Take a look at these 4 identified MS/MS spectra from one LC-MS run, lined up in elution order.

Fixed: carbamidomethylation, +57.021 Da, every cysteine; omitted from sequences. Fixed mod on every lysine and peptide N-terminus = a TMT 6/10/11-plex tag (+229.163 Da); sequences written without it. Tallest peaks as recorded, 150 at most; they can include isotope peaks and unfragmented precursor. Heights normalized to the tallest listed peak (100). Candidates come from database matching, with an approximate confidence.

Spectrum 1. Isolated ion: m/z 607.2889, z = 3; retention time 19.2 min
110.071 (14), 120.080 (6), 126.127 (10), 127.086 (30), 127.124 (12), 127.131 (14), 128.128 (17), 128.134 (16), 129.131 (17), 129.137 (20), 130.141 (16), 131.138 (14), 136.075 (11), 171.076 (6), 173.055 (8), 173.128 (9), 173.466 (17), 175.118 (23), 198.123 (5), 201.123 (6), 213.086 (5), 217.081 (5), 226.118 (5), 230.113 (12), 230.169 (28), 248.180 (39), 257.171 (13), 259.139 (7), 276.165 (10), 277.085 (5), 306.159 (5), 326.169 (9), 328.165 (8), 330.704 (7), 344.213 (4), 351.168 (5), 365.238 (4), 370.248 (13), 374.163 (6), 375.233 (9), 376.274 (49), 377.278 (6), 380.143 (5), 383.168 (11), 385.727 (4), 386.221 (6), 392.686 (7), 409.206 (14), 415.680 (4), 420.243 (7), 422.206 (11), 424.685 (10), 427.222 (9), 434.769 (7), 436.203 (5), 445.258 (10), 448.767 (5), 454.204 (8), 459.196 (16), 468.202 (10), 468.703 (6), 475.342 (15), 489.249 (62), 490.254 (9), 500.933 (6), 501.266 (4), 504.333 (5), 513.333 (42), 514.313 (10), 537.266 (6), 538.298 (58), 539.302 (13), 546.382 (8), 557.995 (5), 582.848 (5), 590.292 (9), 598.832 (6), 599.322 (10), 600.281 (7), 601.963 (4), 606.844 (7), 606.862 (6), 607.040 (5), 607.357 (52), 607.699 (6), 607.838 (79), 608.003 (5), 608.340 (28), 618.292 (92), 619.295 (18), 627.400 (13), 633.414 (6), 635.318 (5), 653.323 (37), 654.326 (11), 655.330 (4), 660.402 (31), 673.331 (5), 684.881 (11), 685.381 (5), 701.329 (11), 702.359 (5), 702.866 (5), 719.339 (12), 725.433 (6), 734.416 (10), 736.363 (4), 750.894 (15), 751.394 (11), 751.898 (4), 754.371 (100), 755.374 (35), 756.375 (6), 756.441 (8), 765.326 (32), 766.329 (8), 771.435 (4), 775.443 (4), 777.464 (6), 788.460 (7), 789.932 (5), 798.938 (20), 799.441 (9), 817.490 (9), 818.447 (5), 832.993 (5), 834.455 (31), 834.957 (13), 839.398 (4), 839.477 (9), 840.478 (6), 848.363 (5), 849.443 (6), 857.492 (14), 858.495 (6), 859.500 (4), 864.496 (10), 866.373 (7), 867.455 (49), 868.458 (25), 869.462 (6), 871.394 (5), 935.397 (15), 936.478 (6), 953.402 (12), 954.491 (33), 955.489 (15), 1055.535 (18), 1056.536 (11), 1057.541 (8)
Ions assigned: reporter ion = 126.127, reporter ion = 127.124, reporter ion = 127.131, reporter ion = 128.128, reporter ion = 128.134, reporter ion = 129.131, reporter ion = 129.137, reporter ion = 130.141, reporter ion = 131.138, imm(Y) = 136.075, GD internal = 173.055, SL-CO internal = 173.128, y1 = 175.118, SL internal = 201.123, TD internal = 217.081, intact tag = 230.169, y2-NH3 = 259.139, y2 = 276.165, EM(ox) internal = 277.085, y3 = 375.233, TDY internal = 380.143, b3 = 489.249, b3 M+1 = 490.254, y4 = 538.298, y4 M+1 = 539.302, b4-H2O = 600.281, b4 = 618.292, b4 M+1 = 619.295, y5-H2O = 635.318, y5 = 653.323, y5 M+1 = 654.326, y5 M+2 = 655.330, b5-CH4SO = 701.329, y6-H2O = 736.363, y6 = 754.371, y6 M+1 = 755.374, y6 M+2 = 756.375, b5 = 765.326, b5 M+1 = 766.329, b6-H2O = 848.363, y7-H2O = 849.443, b6 = 866.373, y7 = 867.455, y7 M+1 = 868.458, y7 M+2 = 869.462, b7-H2O = 935.397, y8-H2O = 936.478, b7 = 953.402, y8 = 954.491, y8 M+1 = 955.489, y9 = 1055.535, y9 M+1 = 1056.536, y9 M+2 = 1057.541
Peptide call: SGDEM(ox)TSLTDYVTR (99%)

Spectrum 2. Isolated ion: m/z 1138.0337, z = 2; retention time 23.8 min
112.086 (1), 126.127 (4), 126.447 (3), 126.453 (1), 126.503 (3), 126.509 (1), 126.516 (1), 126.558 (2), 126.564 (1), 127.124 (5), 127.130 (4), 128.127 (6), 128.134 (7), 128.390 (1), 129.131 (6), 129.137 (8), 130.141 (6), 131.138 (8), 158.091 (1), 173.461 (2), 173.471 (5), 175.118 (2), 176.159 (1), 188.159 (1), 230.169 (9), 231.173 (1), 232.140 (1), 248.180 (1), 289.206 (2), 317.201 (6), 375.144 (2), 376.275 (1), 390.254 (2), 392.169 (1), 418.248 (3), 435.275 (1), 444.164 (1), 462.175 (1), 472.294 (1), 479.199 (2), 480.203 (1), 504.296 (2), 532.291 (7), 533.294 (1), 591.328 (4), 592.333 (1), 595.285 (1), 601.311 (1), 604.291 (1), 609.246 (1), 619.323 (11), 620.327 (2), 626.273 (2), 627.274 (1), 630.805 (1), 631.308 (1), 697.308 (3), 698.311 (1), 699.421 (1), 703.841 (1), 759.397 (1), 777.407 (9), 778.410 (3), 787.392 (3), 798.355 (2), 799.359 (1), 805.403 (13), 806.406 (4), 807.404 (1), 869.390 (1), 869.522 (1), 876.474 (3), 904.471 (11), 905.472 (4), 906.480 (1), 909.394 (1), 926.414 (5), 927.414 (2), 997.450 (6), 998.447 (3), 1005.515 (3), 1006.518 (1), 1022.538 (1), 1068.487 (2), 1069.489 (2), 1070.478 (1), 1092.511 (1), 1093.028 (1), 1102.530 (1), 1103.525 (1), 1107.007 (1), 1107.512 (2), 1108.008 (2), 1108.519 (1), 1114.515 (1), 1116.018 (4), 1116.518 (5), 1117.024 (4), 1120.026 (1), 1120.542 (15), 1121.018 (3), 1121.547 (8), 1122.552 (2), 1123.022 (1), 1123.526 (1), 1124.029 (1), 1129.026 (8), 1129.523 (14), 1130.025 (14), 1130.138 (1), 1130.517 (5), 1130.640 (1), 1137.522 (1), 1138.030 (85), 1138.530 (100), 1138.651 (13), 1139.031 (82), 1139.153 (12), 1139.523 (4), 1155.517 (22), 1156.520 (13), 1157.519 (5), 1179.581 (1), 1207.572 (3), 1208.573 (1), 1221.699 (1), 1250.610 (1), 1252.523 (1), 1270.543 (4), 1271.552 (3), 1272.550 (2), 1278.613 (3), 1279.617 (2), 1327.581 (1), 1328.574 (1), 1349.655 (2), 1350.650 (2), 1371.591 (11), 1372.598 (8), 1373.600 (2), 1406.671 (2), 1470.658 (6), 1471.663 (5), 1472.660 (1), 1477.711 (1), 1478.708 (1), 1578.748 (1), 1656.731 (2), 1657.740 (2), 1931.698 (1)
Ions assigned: imm(R-NH3) = 112.086, reporter ion = 126.127, reporter ion = 127.124, reporter ion = 127.130, reporter ion = 128.127, reporter ion = 128.134, reporter ion = 129.131, reporter ion = 129.137, reporter ion = 130.141, reporter ion = 131.138, y1-NH3 = 158.091, y1 = 175.118, intact tag = 230.169, intact tag M+1 = 231.173, y2 = 232.140, a1 = 289.206, b1 = 317.201, y3-NH3 = 375.144, a2 = 390.254, y3 = 392.169, b2 = 418.248, y4-NH3 = 462.175, y4 = 479.199, y4 M+1 = 480.203, a3 = 504.296, b3 = 532.291, b3 M+1 = 533.294, a4 = 591.328, a4 M+1 = 592.333, b4-H2O = 601.311, y5-NH3 = 609.246, b4 = 619.323, b4 M+1 = 620.327, y5 = 626.273, y5 M+1 = 627.274, y6 = 697.308, y6 M+1 = 698.311, a5 = 777.407, a5 M+1 = 778.410, b5-H2O = 787.392, y7 = 798.355, y7 M+1 = 799.359, b5 = 805.403, b5 M+1 = 806.406, b5 M+2 = 807.404, y8 = 869.390, a6 = 876.474, b6 = 904.471, b6 M+1 = 905.472, b6 M+2 = 906.480, y9-NH3 = 909.394, y9 = 926.414, y9 M+1 = 927.414, y10 = 997.450, y10 M+1 = 998.447, b7 = 1005.515, b7 M+1 = 1006.518, y11 = 1068.487, y11 M+1 = 1069.489, b8-H2O = 1102.530, b8-NH3 = 1103.525, b8 = 1120.542, b8 M+1 = 1121.547, b8 M+2 = 1122.552, precursor-H2O++ = 1129.026, precursor-NH3++ = 1129.523, precursor-NH3++ M+1 = 1130.025, precursor-NH3++ M+2 = 1130.517, precursor++ = 1138.030, precursor++ M+1 = 1138.530, precursor++ M+2 = 1139.031, precursor++ M+3 = 1139.523, y12 = 1155.517, y12 M+1 = 1156.520, y12 M+2 = 1157.519, a9 = 1179.581, b9 = 1207.572, b9 M+1 = 1208.573, a10 = 1250.610, y13-H2O = 1252.523, y13 = 1270.543, y13 M+1 = 1271.552, y13 M+2 = 1272.550, b10 = 1278.613, b10 M+1 = 1279.617, b11 = 1349.655, b11 M+1 = 1350.650, y14 = 1371.591, y14 M+1 = 1372.598, y14 M+2 = 1373.600, b12 = 1406.671, y15 = 1470.658, y15 M+1 = 1471.663, y15 M+2 = 1472.660, b13 = 1477.711, b13 M+1 = 1478.708, b14 = 1578.748, y16 = 1656.731, y16 M+1 = 1657.740
Peptide call: STNSWVTDSAAGATAFSCGR (99%)

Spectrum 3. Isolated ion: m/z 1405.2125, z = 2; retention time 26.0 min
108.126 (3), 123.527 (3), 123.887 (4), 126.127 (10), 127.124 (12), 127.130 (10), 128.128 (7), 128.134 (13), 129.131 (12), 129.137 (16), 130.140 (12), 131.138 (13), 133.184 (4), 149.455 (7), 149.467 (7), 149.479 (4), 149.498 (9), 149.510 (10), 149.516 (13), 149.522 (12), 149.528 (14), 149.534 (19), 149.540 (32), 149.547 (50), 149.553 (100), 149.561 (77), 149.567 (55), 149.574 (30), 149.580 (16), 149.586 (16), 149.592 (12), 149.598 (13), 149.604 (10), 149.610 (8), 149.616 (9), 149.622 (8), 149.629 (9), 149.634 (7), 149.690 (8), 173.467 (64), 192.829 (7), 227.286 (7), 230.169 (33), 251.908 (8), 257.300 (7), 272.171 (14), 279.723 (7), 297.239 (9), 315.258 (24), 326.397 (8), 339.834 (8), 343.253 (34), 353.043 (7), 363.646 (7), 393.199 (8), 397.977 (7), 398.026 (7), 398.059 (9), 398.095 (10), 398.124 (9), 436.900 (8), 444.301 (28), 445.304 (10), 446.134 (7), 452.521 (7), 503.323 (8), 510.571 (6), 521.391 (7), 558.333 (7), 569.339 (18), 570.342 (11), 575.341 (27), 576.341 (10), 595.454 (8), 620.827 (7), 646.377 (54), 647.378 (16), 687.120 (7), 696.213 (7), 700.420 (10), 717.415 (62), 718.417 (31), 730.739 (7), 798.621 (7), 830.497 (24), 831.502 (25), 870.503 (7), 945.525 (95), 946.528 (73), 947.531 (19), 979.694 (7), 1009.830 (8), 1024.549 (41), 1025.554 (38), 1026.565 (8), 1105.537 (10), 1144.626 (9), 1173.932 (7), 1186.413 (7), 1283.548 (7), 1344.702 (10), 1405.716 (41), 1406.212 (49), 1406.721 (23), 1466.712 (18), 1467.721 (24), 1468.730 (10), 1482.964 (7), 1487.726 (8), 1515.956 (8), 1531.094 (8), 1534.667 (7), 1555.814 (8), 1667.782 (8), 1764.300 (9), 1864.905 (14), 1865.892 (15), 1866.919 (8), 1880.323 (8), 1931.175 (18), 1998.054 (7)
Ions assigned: reporter ion = 126.127, reporter ion = 127.124, reporter ion = 127.130, reporter ion = 128.128, reporter ion = 128.134, reporter ion = 129.131, reporter ion = 129.137, reporter ion = 130.140, reporter ion = 131.138, intact tag = 230.169, y2 = 272.171, a1 = 315.258, b1 = 343.253, b2 = 444.301, b2 M+1 = 445.304, y5 = 569.339, y5 M+1 = 570.342, b3 = 575.341, b3 M+1 = 576.341, b4 = 646.377, b4 M+1 = 647.378, b5 = 717.415, b5 M+1 = 718.417, b6 = 830.497, b6 M+1 = 831.502, b7 = 945.525, b7 M+1 = 946.528, b7 M+2 = 947.531, y10 = 1024.549, y10 M+1 = 1025.554, y10 M+2 = 1026.565, y14 = 1466.712, y14 M+1 = 1467.721, y14 M+2 = 1468.730, y18 = 1864.905
Peptide call: ITMAAIDPTAEPETDGQGNVPTVPR (99%)

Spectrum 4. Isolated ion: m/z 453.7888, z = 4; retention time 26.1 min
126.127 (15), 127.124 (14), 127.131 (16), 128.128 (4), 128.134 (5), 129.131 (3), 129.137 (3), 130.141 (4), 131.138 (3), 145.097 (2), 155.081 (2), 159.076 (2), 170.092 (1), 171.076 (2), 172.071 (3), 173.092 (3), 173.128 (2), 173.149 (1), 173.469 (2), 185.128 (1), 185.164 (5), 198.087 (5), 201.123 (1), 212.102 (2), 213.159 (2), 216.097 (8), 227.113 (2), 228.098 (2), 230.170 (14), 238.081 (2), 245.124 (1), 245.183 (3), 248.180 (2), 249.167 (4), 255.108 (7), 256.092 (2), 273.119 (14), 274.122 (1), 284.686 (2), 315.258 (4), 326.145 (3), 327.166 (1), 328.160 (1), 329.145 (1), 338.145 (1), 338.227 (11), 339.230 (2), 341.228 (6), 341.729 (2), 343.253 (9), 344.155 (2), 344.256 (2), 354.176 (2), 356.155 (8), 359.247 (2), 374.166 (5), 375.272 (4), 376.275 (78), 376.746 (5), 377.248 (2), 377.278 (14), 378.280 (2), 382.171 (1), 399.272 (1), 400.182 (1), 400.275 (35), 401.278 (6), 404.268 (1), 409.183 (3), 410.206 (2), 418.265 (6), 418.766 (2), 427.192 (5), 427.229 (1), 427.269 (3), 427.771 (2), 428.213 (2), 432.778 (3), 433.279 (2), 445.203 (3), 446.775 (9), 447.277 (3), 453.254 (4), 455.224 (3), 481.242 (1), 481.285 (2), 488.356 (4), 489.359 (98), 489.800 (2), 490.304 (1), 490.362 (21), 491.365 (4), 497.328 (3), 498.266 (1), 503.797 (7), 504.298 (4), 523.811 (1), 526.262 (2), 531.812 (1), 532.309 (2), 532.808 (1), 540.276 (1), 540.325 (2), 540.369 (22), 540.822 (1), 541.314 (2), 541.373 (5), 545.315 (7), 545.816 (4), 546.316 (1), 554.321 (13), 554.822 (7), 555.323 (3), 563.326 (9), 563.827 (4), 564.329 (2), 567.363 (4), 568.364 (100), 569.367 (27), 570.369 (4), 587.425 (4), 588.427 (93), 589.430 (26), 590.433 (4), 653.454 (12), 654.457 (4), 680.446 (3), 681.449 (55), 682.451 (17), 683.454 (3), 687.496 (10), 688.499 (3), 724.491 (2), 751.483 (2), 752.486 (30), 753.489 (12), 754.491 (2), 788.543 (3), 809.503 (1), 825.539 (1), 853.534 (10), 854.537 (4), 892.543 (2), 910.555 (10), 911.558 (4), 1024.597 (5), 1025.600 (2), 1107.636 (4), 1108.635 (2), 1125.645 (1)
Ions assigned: reporter ion = 126.127, reporter ion = 127.124, reporter ion = 127.131, reporter ion = 128.128, reporter ion = 128.134, reporter ion = 129.131, reporter ion = 129.137, reporter ion = 130.141, reporter ion = 131.138, AT-CO internal = 145.097, GP internal = 155.081, TG internal = 159.076, GN internal = 172.071, AT internal = 173.092, TV-CO internal = 173.128, AL internal = 185.128, VL-CO internal = 185.164, NT-H2O internal = 198.087, TV internal = 201.123, VL internal = 213.159, NT internal = 216.097, intact tag = 230.170, y2++ = 245.183, TGN-H2O internal = 255.108, TGN internal = 273.119, TGN internal M+1 = 274.122, a1 = 315.258, b1 = 343.253, ATGN internal = 344.155, b1 M+1 = 344.256, y1-NH3 = 359.247, TGNT internal = 374.166, y1 = 376.275, y1 M+1 = 377.278, y1 M+2 = 378.280, b2 = 400.275, b2 M+1 = 401.278, y2 = 489.359, y2 M+1 = 490.362, y2 M+2 = 491.365, b3 = 497.328, a4 = 540.369, a4 M+1 = 541.373, b4 = 568.364, b4 M+1 = 569.367, b4 M+2 = 570.369, y3 = 588.427, y3 M+1 = 589.430, y3 M+2 = 590.433, a5 = 653.454, a5 M+1 = 654.457, b5 = 681.449, b5 M+1 = 682.451, b5 M+2 = 683.454, y4 = 687.496, y4 M+1 = 688.499, a6 = 724.491, b6 = 752.486, b6 M+1 = 753.489, b6 M+2 = 754.491, y5 = 788.543, a7 = 825.539, b7 = 853.534, b7 M+1 = 854.537, b8-H2O = 892.543, b8 = 910.555, b8 M+1 = 911.558, b9 = 1024.597, b9 M+1 = 1025.600, b10-H2O = 1107.636, b10-H2O M+1 = 1108.635, b10 = 1125.645
Peptide call: IGPALATGNTVVLK (99%)

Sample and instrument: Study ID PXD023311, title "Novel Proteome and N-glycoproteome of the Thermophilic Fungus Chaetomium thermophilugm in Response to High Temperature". This sample is of Thermochaetoides thermophila origin. The sample: strain: CGMCC 3.17990; material: mycelium; medium: CCM medium; time: 3 days growth; temperature: 30, 50 and 55 °C mixed in one TMT set; fraction: 10. The proteins underwent trypsin digestion. Setup: Q Exactive Plus, HCD.